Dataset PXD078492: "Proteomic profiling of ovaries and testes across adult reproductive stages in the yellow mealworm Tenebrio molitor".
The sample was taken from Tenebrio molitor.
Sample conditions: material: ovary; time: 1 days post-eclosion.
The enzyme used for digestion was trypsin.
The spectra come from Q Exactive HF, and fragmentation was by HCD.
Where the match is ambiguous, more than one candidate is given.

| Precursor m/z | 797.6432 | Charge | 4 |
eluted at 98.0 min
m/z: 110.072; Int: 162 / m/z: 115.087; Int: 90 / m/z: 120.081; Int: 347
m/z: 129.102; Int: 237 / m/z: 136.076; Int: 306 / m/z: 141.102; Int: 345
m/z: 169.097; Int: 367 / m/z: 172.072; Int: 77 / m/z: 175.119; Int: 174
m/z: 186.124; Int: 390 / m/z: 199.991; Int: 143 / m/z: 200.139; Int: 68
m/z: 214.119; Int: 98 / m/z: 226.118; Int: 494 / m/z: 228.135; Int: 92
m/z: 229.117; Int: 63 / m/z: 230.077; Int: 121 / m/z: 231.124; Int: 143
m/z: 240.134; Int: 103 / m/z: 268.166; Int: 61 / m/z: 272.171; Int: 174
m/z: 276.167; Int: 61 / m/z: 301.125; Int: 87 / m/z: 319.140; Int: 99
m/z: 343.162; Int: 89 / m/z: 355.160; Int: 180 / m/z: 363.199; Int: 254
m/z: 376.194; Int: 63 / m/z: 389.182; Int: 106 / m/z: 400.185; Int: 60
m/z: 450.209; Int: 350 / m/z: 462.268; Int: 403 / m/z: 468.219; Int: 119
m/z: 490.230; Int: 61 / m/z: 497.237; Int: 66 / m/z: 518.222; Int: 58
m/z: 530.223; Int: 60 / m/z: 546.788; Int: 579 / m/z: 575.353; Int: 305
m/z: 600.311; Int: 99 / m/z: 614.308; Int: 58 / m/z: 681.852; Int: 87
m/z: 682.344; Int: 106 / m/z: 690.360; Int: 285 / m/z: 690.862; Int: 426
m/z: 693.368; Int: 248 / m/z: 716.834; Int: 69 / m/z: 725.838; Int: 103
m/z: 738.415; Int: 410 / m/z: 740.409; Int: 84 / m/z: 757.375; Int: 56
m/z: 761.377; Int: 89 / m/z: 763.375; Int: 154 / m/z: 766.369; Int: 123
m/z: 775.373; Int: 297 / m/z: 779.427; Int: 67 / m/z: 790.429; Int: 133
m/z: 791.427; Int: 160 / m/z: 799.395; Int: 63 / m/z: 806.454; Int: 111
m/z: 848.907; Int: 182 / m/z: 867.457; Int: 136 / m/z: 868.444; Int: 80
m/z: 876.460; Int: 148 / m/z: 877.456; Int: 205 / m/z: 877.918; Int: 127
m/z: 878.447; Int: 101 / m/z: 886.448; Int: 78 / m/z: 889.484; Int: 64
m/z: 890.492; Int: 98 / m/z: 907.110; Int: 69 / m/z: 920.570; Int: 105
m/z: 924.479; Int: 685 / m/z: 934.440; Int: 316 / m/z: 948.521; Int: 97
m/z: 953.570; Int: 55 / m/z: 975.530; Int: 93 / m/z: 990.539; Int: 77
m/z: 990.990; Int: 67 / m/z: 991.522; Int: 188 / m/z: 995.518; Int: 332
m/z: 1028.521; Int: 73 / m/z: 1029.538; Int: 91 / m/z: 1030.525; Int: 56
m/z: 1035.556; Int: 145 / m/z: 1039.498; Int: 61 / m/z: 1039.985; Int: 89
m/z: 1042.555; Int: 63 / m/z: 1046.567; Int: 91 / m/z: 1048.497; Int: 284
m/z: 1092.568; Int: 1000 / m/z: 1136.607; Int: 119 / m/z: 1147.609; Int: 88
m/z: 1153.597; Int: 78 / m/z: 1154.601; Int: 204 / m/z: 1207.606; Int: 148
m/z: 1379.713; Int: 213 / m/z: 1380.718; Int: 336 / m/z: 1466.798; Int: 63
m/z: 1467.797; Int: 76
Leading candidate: SDKHPPKNWGDTSVFGNLDPAGEYIVSTR
Match probability: 0.99
PTMs: none
Bonds covered: 16 of 28
Precursor neutral mass: 3186.544 Da
Marked peaks:
y1	175.119
y2	276.167
y3	363.199
y4	462.268
y5	575.353
y6	738.415
y7	867.457
y8	924.479
y9	995.518
y10	1092.568
y10 2+	546.788
y11	1207.606
b4	468.219
b13 2+	725.838
b14 2+	775.373
b15 2+	848.907
b17 2+	934.440
b18 2+	990.990
b19 2+	1048.497
b4-H2O	450.209
b8-H2O	886.448
b13-H2O 2+	716.834
b14-H2O 2+	766.369
b19-H2O 2+	1039.498
b19-NH3 2+	1039.985
internal PA-CO	141.102
internal PA	169.097
internal GN	172.072
internal NL-CO	200.139
internal PAG	226.118
internal NL	228.135
internal LD	229.117
internal FGN	319.140
internal NLD	343.162
internal PAGE	355.160
internal GNLD	400.185
internal PAGEY	518.222
immonium H	110.072
immonium F	120.081
immonium Y	136.076